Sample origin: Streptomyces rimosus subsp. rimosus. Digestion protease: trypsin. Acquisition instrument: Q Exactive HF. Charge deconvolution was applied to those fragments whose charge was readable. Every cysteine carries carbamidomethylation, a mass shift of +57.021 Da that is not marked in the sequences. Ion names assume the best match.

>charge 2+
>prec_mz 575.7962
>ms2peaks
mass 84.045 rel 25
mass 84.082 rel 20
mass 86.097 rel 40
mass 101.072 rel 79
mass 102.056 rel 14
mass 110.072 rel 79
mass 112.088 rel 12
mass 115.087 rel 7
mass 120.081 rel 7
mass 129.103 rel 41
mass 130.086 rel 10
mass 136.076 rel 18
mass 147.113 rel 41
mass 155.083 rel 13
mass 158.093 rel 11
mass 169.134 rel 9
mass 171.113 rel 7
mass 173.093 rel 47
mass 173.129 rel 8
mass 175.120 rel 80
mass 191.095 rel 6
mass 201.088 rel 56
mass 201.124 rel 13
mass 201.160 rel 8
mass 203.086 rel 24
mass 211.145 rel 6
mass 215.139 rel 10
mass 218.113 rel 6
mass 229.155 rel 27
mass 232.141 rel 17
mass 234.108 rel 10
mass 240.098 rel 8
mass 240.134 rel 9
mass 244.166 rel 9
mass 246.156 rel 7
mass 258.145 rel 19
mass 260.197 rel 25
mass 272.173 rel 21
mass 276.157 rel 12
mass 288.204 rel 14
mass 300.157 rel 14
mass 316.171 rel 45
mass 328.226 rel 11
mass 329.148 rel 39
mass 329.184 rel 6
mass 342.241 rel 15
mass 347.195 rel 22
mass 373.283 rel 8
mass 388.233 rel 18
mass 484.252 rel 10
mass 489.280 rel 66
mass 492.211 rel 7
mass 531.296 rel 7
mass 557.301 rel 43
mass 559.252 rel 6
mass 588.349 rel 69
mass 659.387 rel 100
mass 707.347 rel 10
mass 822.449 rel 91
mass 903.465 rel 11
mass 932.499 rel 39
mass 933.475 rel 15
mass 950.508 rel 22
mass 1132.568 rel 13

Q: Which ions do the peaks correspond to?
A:
659.387: y(7)
822.449: y(8)
175.120: y(1)
101.072: immonium Q
588.349: y(6)
489.280: y(5)
201.088: b(2)
173.093: a(2)
329.148: b(3)
932.499: y(9)-18
84.045: immonium E-18
950.508: y(9)
388.233: y(4)
136.076: immonium Y
933.475: y(9)-17
102.056: immonium E
201.124: internal VT
112.088: immonium R-17
158.093: y(1)-17
173.129: internal VT-28
492.211: b(4)
246.156: y(2)
171.113: internal AV

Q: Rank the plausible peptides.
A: AEQYAVTAAAR
Chance of being right: 99%
Lower-ranked matches: nothing close

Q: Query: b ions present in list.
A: b2, b3 and b4.

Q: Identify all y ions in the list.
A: y1, y2, y4, y5, y6, y7, y8 and y9.

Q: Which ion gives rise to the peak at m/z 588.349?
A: You are looking at y(6) at m/z 588.349, which corresponds to the last 6 residues (VTAAAR), charge 1+.

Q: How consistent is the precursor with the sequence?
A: The m/z should be 575.7962 in theory, so the error is 0.0 ppm.